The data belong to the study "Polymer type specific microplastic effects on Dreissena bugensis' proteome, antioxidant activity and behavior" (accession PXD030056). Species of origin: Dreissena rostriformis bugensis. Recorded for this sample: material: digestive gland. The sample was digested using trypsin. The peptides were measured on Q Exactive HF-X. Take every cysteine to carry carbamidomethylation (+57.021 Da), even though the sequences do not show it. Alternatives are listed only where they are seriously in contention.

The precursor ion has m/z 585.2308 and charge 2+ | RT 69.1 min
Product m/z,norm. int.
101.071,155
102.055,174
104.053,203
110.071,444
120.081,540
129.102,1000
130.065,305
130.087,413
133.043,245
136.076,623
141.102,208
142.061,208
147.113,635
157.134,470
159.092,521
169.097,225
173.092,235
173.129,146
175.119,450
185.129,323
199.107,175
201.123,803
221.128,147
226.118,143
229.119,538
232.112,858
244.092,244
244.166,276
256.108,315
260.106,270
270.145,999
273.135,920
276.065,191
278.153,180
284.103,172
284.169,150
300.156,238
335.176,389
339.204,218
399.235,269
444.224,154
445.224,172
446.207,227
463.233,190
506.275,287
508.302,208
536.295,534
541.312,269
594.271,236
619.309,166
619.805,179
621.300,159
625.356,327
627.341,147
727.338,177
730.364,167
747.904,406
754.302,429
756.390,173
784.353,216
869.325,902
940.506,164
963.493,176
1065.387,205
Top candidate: NWDCMQGMK, almost certain
Mass error: +0.6 ppm
Backbone bonds with an ion: 7 of 8
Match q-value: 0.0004
Measured neutral mass: 1168.447 Da
Peaks accounted for:
101.071,immonium Q
104.053,immonium M
129.102,y1-H2O
130.087,y1-NH3
133.043,immonium C(cam)
147.113,y1
159.092,immonium W
273.135,a2
278.153,y2
284.103,b2-NH3
335.176,y3
445.224,y4-H2O
446.207,y4-NH3
463.233,y4
594.271,y5
754.302,y6
869.325,y7